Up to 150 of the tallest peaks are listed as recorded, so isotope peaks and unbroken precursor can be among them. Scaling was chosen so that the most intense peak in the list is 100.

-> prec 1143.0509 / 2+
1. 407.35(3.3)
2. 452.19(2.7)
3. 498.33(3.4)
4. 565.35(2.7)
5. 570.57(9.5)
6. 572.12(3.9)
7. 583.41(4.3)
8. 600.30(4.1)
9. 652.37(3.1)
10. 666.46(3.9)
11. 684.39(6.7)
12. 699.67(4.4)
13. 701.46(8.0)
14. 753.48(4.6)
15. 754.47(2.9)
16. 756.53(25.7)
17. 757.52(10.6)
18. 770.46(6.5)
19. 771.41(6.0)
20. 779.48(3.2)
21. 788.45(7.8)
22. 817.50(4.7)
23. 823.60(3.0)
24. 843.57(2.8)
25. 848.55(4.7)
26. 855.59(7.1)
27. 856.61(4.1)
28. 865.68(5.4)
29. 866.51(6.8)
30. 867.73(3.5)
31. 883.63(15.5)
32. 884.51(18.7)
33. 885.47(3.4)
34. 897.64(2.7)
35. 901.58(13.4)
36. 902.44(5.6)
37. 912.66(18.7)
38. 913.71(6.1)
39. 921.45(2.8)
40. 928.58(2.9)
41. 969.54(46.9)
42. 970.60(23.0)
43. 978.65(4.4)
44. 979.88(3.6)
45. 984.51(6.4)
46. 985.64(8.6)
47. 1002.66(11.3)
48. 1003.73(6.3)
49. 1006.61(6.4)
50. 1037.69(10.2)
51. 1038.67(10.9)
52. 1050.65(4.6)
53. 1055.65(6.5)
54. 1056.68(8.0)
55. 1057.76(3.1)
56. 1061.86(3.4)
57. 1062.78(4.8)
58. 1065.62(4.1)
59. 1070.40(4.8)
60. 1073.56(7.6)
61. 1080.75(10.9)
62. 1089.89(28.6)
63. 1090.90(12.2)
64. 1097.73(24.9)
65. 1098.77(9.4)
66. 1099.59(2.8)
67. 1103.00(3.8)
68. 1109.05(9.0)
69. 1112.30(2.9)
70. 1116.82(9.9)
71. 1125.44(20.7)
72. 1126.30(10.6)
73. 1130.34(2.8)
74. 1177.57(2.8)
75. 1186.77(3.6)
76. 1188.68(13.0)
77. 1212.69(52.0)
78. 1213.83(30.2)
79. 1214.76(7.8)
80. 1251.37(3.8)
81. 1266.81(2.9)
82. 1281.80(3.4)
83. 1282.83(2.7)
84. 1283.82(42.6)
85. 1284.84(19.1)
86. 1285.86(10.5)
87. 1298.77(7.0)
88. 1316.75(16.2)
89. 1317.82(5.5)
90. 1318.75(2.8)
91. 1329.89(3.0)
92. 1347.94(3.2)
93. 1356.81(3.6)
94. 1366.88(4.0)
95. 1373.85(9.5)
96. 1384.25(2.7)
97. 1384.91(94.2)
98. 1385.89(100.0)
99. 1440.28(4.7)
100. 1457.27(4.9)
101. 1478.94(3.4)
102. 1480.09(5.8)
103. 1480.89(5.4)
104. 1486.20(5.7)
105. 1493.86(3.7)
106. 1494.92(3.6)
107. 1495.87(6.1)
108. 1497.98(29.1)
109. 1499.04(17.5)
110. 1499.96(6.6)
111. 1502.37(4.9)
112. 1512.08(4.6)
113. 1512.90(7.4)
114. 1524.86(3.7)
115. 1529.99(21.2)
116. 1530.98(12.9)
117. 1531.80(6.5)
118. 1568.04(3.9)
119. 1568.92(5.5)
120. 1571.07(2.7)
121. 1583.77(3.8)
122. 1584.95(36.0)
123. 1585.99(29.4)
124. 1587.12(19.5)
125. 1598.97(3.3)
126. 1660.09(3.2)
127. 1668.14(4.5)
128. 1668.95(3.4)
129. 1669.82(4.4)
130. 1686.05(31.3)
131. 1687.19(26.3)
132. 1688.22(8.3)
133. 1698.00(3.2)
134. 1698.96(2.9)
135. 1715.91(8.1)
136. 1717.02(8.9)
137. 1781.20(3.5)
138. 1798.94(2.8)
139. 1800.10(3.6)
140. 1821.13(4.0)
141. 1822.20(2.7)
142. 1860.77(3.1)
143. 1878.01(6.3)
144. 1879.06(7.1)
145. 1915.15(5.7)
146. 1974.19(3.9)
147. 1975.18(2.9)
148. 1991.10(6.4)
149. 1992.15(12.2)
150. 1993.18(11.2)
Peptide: NAADDITSLTADQGGVGEYIFK [very high]
Mods: none | Monoisotopic mass: 2284.0859 Da | Precursor mass error: +0.6 ppm | Share of listed intensity explained: 67% | Cleavages seen: 15 of 21 | Neutral mass: 2284.087 Da
Annotated peaks:
y3	407.35
y4	570.57
b6-NH3	583.41
b7-NH3	684.39
y5	699.67
b7	701.46
y6	756.53
y6 13C	757.52
b8-H2O	770.46
b8	788.45
y7	855.59
y7 13C	856.61
b9-H2O	883.63
b9-NH3	884.51
b9-NH3 13C	885.47
b9	901.58
b9 13C	902.44
y8	912.66
y8 13C	913.71
y9	969.54
y9 13C	970.60
b10-NH3	985.64
b10	1002.66
b10 13C	1003.73
b11-H2O	1055.65
b11-NH3	1056.68
b11-NH3 13C	1057.76
y10-NH3	1080.75
y10	1097.73
y10 13C	1098.77
b12	1188.68
y11	1212.69
y11 13C	1213.83
y12-NH3	1266.81
y12	1283.82
y12 13C	1284.84
b13-H2O	1298.77
b13	1316.75
b13 13C	1317.82
b14-NH3	1356.81
y13-H2O	1366.88
b14	1373.85
y13	1384.91
y13 13C	1385.89
y14	1497.98
y14 13C	1499.04
b16-NH3	1512.90
b16	1529.99
b16 13C	1530.98
b17-H2O	1568.92
y15	1584.95
y15 13C	1585.99
y16	1686.05
y16 13C	1687.19
b18-H2O	1698.00
b18	1715.91
b18 13C	1717.02
b20	1992.15
b20 13C	1993.18

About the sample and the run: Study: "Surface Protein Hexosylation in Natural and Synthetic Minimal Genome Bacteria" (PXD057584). Species in the dataset: Mycoplasmoides genitalium G37 and Mycoplasma mycoides subsp. capri str. GM12. Sample conditions: strain: JCVI-Syn3A; material: membrane-enriched cell fraction; genotype: synthetic minimal genome; medium: SP4 medium with 3 mg/mL maltose; time: stationary phase; extract: trypsin/Lys-C digest, C18 cleanup. Digestion of the proteins employed trypsin. Acquisition instrument: LTQ Orbitrap Velos Pro. Expect fragment mass errors of up to 0.5 m/z.